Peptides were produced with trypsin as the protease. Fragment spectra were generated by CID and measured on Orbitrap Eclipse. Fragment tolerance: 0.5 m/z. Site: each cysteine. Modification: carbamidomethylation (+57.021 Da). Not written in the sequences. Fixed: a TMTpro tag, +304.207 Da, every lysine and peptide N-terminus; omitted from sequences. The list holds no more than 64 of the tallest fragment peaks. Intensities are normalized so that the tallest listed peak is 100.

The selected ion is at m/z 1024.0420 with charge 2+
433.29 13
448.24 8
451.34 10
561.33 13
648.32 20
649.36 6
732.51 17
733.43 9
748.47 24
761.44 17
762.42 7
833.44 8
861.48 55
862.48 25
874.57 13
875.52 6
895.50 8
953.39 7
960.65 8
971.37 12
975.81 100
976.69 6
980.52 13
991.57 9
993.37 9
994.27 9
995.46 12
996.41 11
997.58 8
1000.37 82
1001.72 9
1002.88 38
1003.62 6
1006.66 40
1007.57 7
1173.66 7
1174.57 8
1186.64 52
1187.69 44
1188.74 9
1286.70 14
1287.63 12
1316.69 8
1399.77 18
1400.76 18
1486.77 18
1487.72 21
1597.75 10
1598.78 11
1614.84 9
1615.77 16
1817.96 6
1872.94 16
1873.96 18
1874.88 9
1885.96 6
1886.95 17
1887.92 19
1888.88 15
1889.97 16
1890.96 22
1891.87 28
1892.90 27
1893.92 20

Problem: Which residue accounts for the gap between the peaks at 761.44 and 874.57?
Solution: The difference is 113.13, which corresponds to leucine or isoleucine (L/I), residue mass 113.08.

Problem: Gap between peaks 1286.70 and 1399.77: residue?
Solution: It works out to 113.07, which fits leucine or isoleucine (L/I) (residue mass 113.08).

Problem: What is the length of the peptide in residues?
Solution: It has 16 residues.

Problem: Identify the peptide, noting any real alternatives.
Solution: QQGNEPSQILSLTGDR, 0.99

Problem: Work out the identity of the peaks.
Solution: 448.24 is y4 | 648.32 is y6 | 761.44 is y7 | 874.57 is y8 | 1186.64 is y11 | 1614.84 is y15 | 433.29 is b1 | 732.51 is b4 | 861.48 is b5 | 1173.66 is b8 | 1286.70 is b9 | 1399.77 is b10 | 1872.94 is b15 | 1597.75 is y15-NH3 | 833.44 is a5 | 561.33 is y5 or b2 | 1486.77 is y14 or b11 | 649.36 is y6 iso1 | 733.43 is b4 iso1 | 762.42 is y7 iso1 | 862.48 is b5 iso1 | 875.52 is y8 iso1 | 1187.69 is y11 iso1 | 1287.63 is b9 iso1 | 1400.76 is b10 iso1 | 1598.78 is y15-NH3 iso1 | 1873.96 is b15 iso1

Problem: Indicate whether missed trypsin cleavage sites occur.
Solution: No.

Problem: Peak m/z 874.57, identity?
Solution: Ion: y8. m/z: 874.57. Corresponds to the last 8 residues (ILSLTGDR), charge 1+.

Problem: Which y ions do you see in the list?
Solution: y4, y6, y7, y8, y11 and y15.